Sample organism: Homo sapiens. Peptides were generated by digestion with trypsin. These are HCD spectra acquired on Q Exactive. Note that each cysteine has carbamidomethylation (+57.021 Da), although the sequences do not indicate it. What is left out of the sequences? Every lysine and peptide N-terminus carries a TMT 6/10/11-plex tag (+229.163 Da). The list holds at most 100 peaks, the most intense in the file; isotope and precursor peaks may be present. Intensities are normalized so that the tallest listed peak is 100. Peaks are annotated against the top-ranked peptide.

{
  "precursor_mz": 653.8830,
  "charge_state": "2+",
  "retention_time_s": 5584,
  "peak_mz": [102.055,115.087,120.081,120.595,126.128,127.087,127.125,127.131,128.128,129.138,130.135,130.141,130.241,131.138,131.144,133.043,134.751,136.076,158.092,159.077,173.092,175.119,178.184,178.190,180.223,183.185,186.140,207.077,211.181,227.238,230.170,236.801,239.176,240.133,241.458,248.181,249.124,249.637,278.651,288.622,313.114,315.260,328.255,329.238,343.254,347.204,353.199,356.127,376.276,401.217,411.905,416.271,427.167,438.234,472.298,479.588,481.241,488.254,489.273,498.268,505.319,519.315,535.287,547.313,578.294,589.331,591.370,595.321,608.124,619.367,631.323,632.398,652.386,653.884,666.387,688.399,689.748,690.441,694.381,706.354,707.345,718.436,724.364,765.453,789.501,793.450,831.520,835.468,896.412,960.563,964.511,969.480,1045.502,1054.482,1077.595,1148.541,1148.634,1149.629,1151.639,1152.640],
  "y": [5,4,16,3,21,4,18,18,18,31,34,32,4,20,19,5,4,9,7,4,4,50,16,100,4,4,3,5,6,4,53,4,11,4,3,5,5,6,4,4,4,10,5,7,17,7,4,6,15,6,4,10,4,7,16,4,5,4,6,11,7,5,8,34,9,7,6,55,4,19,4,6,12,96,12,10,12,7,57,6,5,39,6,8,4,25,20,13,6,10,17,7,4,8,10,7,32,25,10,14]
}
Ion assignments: y1 +R = 175.119, y3 +TA = 347.204, y5 +IE = 589.331, y6 +V = 688.399, y7 +F = 835.468, y8 +E = 964.511, b1 +I = 343.254, b2 +E = 472.298, b3 +F = 619.367, b4 +V = 718.436, b5 +I = 831.520, b6 +E = 960.563, y1-NH3 = 158.092, a1 = 315.260, a3 = 591.370, a4 = 690.441, parent++ = 653.884, EFVI internal = 489.273, Imm-E = 102.055, Imm-F = 120.081, cleaved tag = 230.170, tag reporter = 126.128, tag reporter = 127.125, tag reporter = 127.131, tag reporter = 128.128, tag reporter = 129.138, tag reporter = 130.135, tag reporter = 130.141, tag reporter = 131.138, tag reporter = 131.144
Candidate sequences:
- IEFVIETAR | high
PTMs: only the fixed ones
Molecular formula: C57[13C]4H100N13[15N]O17
Mass error: +1.5 ppm
Intensity explained: 47%
Protein: Probable E3 ubiquitin-protein ligase IRF2BPL (IRF2BPL, Q9H1B7)